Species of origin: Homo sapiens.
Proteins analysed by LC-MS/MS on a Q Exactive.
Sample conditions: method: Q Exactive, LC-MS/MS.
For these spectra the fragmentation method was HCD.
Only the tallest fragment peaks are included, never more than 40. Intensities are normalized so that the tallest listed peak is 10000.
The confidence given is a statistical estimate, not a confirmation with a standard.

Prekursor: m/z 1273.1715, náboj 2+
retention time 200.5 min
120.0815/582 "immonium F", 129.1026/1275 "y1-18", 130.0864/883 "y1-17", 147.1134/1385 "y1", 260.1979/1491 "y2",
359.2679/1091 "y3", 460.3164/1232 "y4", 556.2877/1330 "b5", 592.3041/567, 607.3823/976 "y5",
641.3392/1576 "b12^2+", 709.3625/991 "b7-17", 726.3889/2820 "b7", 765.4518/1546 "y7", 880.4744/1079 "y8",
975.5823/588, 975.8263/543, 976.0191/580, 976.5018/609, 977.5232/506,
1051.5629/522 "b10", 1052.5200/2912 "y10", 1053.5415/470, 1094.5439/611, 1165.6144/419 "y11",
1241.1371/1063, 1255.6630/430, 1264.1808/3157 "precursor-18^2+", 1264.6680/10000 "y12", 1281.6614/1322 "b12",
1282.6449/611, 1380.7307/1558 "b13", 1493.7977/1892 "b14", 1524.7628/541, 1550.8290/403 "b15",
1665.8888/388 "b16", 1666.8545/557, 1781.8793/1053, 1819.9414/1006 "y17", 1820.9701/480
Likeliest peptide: QARAEGIPVEMVVIGDDSAFTVLK (99%)
Chemical formula: C112H185N29O36S | Theoretical neutral mass: 2544.3258 Da | Backbone bonds with an ion: 14 of 23 | Source protein: Triokinase/FMN cyclase (TKFC, Q3LXA3) | Residues: 124-147 | Precursor neutral mass: 2544.328 Da | Order not fixed by the main ion series: Q1-E5, G6-I7, P8-E10, M11-V12, S18-A19